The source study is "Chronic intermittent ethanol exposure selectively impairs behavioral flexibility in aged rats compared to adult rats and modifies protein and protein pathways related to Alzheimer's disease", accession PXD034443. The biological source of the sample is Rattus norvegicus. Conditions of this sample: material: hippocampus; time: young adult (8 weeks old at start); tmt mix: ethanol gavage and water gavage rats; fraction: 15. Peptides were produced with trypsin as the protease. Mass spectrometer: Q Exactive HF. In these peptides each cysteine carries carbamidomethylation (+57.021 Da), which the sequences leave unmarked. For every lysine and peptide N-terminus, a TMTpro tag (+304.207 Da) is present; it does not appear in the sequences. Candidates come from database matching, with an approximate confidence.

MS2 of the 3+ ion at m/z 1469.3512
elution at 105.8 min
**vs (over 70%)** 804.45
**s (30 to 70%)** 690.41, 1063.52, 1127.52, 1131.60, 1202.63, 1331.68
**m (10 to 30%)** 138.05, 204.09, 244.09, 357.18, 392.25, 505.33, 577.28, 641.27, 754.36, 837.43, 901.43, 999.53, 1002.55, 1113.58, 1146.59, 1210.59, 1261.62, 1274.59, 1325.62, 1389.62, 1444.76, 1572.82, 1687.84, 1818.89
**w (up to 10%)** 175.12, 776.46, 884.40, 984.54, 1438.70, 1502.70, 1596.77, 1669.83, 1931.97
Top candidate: SLGQNPTEAELQDMINEVDADGNGTIDFPEFLTM[+15.9949]M[+15.9949]AR (almost certain, 99%)
Mods: oxidation on M34 and oxidation on M35 | Chemical formula: C180[13C]7H294N46[15N]2O68S3 | Monoisotopic mass: 4405.0361 Da | Error: -1.0 ppm | Share of listed intensity explained: 89% | Bonds covered: 21 of 36 | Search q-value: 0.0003 | Neutral mass: 4405.032 Da
Fragment assignments: y(1) 175.12 | QD internal 244.09 | LQD internal 357.18 | b(1) 392.25 | b(2) 505.33 | y(5)-CH4SO 577.28 | y(5) 641.27 | b(4) 690.41 | y(6) 754.36 | a(5) 776.46 | b(5) 804.45 | y(7)-CH4SO 837.43 | y(7)-NH3 884.40 | y(7) 901.43 | b(7)-H2O 984.54 | b(7) 1002.55 | y(9)-CH4SO 1063.52 | b(8)-H2O 1113.58 | y(9) 1127.52 | b(8) 1131.60 | b(9) 1202.63 | y(10)-CH4SO 1210.59 | y(10) 1274.59 | y(11)-CH4SO 1325.62 | b(10) 1331.68 | y(11) 1389.62 | y(12)-CH4SO 1438.70 | b(11) 1444.76 | y(12) 1502.70 | b(12) 1572.82 | y(14)-CH4SO 1596.77 | b(13)-H2O 1669.83 | b(13) 1687.84 | b(14) 1818.89 | b(15) 1931.97